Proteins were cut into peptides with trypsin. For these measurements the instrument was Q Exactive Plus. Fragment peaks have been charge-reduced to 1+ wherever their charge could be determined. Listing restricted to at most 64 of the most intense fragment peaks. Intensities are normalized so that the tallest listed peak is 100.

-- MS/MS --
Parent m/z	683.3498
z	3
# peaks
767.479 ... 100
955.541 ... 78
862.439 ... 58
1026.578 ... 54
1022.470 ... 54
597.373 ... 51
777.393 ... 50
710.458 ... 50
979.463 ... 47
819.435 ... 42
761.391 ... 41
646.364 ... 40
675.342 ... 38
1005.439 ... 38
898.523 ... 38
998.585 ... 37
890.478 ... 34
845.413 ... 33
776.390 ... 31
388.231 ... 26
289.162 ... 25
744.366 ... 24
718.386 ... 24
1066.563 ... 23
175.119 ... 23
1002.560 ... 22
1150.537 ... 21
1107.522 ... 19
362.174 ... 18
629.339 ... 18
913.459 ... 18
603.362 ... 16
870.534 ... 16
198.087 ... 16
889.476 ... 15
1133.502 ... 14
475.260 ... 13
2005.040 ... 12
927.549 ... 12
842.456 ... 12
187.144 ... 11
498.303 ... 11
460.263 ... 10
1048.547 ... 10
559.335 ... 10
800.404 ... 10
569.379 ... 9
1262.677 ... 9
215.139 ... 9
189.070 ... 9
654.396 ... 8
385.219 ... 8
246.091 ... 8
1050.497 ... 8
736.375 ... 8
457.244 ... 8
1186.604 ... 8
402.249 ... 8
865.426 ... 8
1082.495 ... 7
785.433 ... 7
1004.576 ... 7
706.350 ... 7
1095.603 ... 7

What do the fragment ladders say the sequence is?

The neutral mass calculated from the precursor m/z 683.3498 and charge 3+ is 2047.028 Da.

y ions read from the C-terminal end; the starting point is water plus a proton (19.018):
y1 175.119: +156.101 = R
y2 289.162: +114.043 = N
y3 388.231: +99.069 = V
y4 559.335: +171.104 = K(+43.01)
y5 646.364: +87.029 = S
y6 761.391: +115.027 = D
y7 862.439: +101.048 = T
y8 1022.470: +160.031 = C(+57.02)
y? 1150.537: +128.067 = a gap that fits Q, or A + G (order open)
From the last y ion to the intact peptide (MH+): 897.50 = a gap, left open

b ladder, read from the N-terminal end, beginning with a proton (1.007):
b? 385.219: +384.212 = a gap, left open
b? 498.303: +113.084 = L/I
b? 597.373: +99.070 = V
b? 710.458: +113.085 = L/I
b? 767.479: +57.021 = G
b? 898.523: +131.044 = M
b? 955.541: +57.018 = G
b? 1026.578: +71.037 = A
b? 1186.604: +160.026 = C(+57.02)

Sequence with mass gaps: [gap 384.212]LVLGMGAC(cam)TDSK(carb)VNR. I and L are not distinguished.

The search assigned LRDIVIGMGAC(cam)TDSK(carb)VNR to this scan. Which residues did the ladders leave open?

Gap 384.212 -> LRD (384.212)
Total: 2047.030 Da calculated, 2047.028 Da from the precursor.

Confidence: 0.90
Fragment assignments: y1 = 175.12 | int(GM) = 189.07 | int(GMG) = 246.09 | y2 = 289.16 | b3 = 385.22 | y3 = 388.23 | b4 = 498.30 | y4 = 559.34 | a5 = 569.38 | b5 = 597.37 | y5-NH3 = 629.34 | y5 = 646.36 | b6 = 710.46 | y6-NH3 = 744.37 | y6 = 761.39 | b7 = 767.48 | y7-NH3 = 845.41 | y7 = 862.44 | b8 = 898.52 | a9 = 927.55 | b9 = 955.54 | a10 = 998.59 | y8-NH3 = 1005.44 | y8 = 1022.47 | b10 = 1026.58 | y10-NH3 = 1133.50 | y10 = 1150.54 | b11 = 1186.60